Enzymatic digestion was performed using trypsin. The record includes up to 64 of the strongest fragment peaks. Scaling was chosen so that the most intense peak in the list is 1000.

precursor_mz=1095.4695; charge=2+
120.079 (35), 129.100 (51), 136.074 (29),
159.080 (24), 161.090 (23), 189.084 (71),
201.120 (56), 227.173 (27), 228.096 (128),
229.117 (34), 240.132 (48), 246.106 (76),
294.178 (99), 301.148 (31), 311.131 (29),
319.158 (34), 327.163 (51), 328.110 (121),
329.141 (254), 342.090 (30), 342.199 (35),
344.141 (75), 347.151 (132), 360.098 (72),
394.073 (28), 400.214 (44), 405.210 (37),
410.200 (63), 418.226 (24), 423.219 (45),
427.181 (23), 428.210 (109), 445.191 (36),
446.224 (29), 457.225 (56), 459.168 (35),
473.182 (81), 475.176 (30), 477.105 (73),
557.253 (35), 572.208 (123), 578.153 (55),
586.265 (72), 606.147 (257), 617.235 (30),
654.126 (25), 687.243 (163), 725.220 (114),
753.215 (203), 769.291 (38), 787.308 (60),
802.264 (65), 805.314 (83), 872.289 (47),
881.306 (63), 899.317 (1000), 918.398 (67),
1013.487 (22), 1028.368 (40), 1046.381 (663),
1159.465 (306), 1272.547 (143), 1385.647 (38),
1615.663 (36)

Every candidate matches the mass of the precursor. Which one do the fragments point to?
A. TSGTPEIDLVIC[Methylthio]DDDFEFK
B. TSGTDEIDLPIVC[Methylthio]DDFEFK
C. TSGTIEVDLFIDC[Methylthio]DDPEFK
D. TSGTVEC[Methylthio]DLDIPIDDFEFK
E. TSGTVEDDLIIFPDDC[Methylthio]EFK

TSGTVEDDLIIFPDDC[Methylthio]EFK, listed as E. b and y ion matches: 5 for A, 5 for B, 6 for C, 6 for D and 15 for E.

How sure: 99%
Labelled peaks: 120.079 = imm F, 129.100 = y1-H2O, 161.090 = a2, 189.084 = b2, 201.120 = internal TV, 227.173 = internal LI, 228.096 = b3-H2O, 229.117 = internal VE, 246.106 = b3, 294.178 = y2, 319.158 = a4, 328.110 = internal PDD, 329.141 = b4-H2O, 342.090 = internal EDD-H2O, 342.199 = internal DLI, 344.141 = internal VED, 347.151 = b4, 360.098 = internal EDD, 405.210 = y3-H2O, 418.226 = a5, 423.219 = y3, 428.210 = b5-H2O, 445.191 = internal TVED, 446.224 = b5, 457.225 = internal DDLI, 459.168 = internal VEDD, 473.182 = internal EDDL, 475.176 = internal FPDD, 477.105 = internal PDDC[Methylthio], 557.253 = b6-H2O, 572.208 = y4, 606.147 = internal PDDC[Methylthio]E, 687.243 = y5, 753.215 = internal PDDC[Methylthio]EF, 787.308 = b8-H2O, 802.264 = y6, 805.314 = b8, 881.306 = y7-H2O, 899.317 = y7, 918.398 = b9, 1028.368 = y8-H2O, 1046.381 = y8, 1159.465 = y9, 1272.547 = y10, 1385.647 = y11, 1615.663 = y13